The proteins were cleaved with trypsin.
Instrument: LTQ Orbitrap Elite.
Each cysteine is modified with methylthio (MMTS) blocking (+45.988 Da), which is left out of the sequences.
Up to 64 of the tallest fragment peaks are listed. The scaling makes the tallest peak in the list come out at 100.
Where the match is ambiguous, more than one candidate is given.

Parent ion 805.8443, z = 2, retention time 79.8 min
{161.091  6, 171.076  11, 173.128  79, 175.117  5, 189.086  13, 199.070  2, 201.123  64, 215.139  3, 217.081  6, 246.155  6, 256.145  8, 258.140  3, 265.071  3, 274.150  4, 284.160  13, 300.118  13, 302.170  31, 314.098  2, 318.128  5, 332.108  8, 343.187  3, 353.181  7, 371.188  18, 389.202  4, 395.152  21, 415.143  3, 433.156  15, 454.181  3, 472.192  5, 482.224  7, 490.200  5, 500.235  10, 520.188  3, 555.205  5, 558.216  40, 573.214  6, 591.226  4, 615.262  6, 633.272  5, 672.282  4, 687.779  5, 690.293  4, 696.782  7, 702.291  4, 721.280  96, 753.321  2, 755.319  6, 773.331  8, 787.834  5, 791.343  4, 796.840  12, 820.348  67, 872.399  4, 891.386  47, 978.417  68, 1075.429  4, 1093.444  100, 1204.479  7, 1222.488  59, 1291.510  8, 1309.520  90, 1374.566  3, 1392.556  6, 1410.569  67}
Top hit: SLTSEDSAVYYCAR
Confidence: 0.99
Molecular formula: C67H103N17O25S2
Mass error: -0.7 ppm
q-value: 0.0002
Order taken from the database: S1-L2
Ion assignments: 1093.444 y9 | 721.280 y5 | 1309.520 y11 | 173.128 a2 | 978.417 y8 | 1410.569 y12 | 820.348 y6 | 201.123 b2 | 1222.488 y10 | 891.386 y7 | 558.216 y4 | 302.170 b3 | 395.152 y3 | 371.188 b4-18 | 433.156 internal TSED | 189.086 internal TS | 300.118 internal TSE-18 | 284.160 b3-18 | 796.840 parent-18^2 | 171.076 internal TS-18 | 500.235 b5-18 | 773.331 b8-18 | 332.108 internal SED | 1291.510 y11-18 | 696.782 y12-18^2 | 1204.479 y10-18 | 217.081 internal SE | 615.262 b6-18 | 161.091 internal TS-28 | 1392.556 y12-18 | 246.155 y2 | 175.117 y1 | 318.128 internal TSE | 633.272 b6 | 702.291 b7-18 | 872.399 b9-18 | 389.202 b4 | 1075.429 y9-18 | 791.343 b8 | 215.139 internal LT | 753.321 y13-18^2 | 314.098 internal SED-18 | 199.070 internal SE-18